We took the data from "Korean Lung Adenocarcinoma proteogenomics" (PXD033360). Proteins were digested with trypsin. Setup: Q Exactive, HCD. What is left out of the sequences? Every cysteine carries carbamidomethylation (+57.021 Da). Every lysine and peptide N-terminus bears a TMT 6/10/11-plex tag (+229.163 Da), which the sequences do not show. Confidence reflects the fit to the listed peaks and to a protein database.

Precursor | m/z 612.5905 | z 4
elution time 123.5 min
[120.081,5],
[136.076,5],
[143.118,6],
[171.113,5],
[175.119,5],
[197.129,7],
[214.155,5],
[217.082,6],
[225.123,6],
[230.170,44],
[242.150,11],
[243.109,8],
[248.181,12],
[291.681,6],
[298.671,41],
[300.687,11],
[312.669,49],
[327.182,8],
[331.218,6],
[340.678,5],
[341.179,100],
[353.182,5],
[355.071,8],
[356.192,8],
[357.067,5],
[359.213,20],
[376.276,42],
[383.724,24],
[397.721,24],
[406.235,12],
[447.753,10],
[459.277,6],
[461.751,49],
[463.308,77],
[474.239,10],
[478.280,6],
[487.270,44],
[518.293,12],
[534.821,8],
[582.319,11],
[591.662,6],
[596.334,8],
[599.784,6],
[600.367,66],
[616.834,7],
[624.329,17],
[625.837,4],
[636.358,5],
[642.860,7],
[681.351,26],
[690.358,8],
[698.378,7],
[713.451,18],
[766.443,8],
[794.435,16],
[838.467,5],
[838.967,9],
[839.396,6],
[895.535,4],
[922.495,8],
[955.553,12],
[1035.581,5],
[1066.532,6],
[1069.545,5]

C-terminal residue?
That is lysine (K).

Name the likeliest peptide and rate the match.
  EQHGLQLQSEINQLHSK - confident

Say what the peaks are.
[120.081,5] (?),
[136.076,5] (?),
[143.118,6] (int(GL-CO)),
[171.113,5] (int(GL)),
[175.119,5] (?),
[197.129,7] (?),
[214.155,5] (int(LQ-CO)),
[217.082,6] (int(SE)),
[225.123,6] (?),
[230.170,44] (intact tag),
[242.150,11] (int(LQ)),
[243.109,8] (int(NQ)),
[248.181,12] (?),
[291.681,6] (y3-H2O^2+),
[298.671,41] (?),
[300.687,11] (y3^2+),
[312.669,49] (b3^2+),
[327.182,8] (?),
[331.218,6] (a1),
[340.678,5] (?),
[341.179,100] (b4^2+),
[353.182,5] (?),
[355.071,8] (?),
[356.192,8] (int(INQ)),
[357.067,5] (?),
[359.213,20] (b1),
[376.276,42] (y1),
[383.724,24] (?),
[397.721,24] (b5^2+),
[406.235,12] (?),
[447.753,10] (?),
[459.277,6] (a2),
[461.751,49] (b6^2+),
[463.308,77] (y2),
[474.239,10] (?),
[478.280,6] (y6^2+),
[487.270,44] (b2),
[518.293,12] (b7^2+),
[534.821,8] (y7^2+),
[582.319,11] (b8^2+),
[591.662,6] (?),
[596.334,8] (a3),
[599.784,6] (?),
[600.367,66] (y3),
[616.834,7] (b9-H2O^2+),
[624.329,17] (b3),
[625.837,4] (b9^2+),
[636.358,5] (?),
[642.860,7] (y9^2+),
[681.351,26] (b4),
[690.358,8] (b10^2+),
[698.378,7] (y10-NH3^2+),
[713.451,18] (y4),
[766.443,8] (a5),
[794.435,16] (b5),
[838.467,5] (?),
[838.967,9] (?),
[839.396,6] (?),
[895.535,4] (?),
[922.495,8] (b6),
[955.553,12] (y6),
[1035.581,5] (b7),
[1066.532,6] (?),
[1069.545,5] (?)

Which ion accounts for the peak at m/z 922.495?
m/z 922.495 is b6: the first 6 residues (EQHGLQ), charge 1+.

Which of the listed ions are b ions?
b1, b2, b3, b4, b5, b6, b7, b8, b9 and b10.